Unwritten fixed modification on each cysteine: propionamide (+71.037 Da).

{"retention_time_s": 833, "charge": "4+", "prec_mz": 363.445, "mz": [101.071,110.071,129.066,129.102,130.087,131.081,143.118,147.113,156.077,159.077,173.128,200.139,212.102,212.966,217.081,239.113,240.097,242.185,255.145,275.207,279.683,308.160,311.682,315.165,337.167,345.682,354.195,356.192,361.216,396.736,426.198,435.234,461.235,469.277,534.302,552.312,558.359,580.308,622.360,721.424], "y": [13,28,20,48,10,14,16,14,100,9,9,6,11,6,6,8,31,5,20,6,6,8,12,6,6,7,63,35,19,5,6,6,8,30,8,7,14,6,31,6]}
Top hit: AKDEQSAVSM(ox)LKK [0.99]
Chemical formula: C60H107N17O22S
Intensity explained: 30%
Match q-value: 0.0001
Protein match: Spectrin beta chain (SPTBN1, A0A3Q1MXU7)
Residues: 1620-1632
Protein's organism: Bos taurus
Peak identities: 101.071 -> Imm-Q, 129.102 -> y1-H2O, 130.087 -> y1-NH3, 147.113 -> y1, 200.139 -> b2, 275.207 -> y2, 279.683 -> y5-CH4SO++, 311.682 -> y5++, 315.165 -> b3, 361.216 -> y6++, 396.736 -> y7++, 426.198 -> b4-H2O, 558.359 -> y5-CH4SO, 622.360 -> y5, 721.424 -> y6

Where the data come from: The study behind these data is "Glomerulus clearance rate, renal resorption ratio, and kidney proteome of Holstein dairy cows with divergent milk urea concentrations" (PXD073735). In terms of species, the sample is from Bos taurus. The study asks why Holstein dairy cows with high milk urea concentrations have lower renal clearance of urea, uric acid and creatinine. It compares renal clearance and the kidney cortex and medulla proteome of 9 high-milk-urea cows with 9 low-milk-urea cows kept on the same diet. Experimental condition: strain: German Holstein; material: kidney cortex and medulla; medium: total mixed ration, 15% crude protein. Digestion was done with trypsin. MS used: Q Exactive HF.